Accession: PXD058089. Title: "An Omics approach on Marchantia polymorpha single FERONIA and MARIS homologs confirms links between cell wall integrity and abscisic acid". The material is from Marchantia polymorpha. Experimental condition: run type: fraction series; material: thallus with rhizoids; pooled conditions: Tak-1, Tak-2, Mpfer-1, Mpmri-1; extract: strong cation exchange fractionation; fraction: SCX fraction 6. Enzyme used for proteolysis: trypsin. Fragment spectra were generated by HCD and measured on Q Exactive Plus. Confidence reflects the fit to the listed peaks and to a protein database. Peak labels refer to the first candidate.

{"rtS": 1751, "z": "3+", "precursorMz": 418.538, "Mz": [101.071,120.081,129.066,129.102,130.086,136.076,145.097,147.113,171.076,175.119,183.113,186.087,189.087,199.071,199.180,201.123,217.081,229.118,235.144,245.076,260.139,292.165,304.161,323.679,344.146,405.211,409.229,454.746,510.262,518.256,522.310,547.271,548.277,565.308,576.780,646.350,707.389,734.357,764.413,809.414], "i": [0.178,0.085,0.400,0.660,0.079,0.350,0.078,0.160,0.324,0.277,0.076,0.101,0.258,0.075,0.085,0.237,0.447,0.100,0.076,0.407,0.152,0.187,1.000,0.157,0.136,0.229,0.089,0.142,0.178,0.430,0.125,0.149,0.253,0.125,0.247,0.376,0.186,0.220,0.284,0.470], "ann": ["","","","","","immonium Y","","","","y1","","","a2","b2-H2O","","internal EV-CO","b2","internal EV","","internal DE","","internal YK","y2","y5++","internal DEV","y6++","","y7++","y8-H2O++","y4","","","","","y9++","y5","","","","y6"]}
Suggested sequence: TDEVYKVDER
How sure: 0.99
Mods: none; Molecular formula: C53H84N14O21; Monoisotopic mass: 1252.5935 Da; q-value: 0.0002; Neutral mass: 1252.592 Da